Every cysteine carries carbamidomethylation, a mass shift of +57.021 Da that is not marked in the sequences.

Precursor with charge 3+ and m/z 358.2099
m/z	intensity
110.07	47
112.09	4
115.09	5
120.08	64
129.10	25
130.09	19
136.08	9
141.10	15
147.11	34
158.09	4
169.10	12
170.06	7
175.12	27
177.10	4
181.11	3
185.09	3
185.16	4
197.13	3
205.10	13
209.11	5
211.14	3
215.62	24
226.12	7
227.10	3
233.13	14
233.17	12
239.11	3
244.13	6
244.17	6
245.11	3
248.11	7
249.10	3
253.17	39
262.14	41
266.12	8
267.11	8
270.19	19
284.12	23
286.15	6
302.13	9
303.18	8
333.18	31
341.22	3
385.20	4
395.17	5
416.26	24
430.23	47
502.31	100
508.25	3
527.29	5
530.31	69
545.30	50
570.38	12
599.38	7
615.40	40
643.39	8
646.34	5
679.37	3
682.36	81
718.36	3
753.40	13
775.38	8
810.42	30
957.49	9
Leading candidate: LRPYLPADK, 0.99
Mods: none
Precursor mass error: +0.2 ppm
Measured neutral mass: 1071.608 Da
Order taken from the database: L1-R2, P3-Y4
Annotated peaks: 112.09: Imm-R-NH3; 129.10: y1-H2O; 130.09: y1-NH3; 136.08: Imm-Y; 147.11: y1; 175.12: b3-H2O++; 215.62: y4++; 244.13: y2-H2O; 245.11: y2-NH3; 253.17: b2-NH3; 262.14: y2; 270.19: b2; 284.12: internal PAD; 333.18: y3; 430.23: y4; 502.31: a4; 530.31: b4; 615.40: a5; 643.39: b5

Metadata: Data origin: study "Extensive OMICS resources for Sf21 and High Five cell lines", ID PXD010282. Species listed for the study: Spodoptera frugiperda and Trichoplusia ni. Conditions of this sample: strain: Sf21; material: cells; extract: tryptic peptides, high pH reversed-phase prefractionated; method: MaxQuant Andromeda peak list, HCD FTMS. The sample was digested using trypsin. Note that fragments of known charge are reported as if singly charged.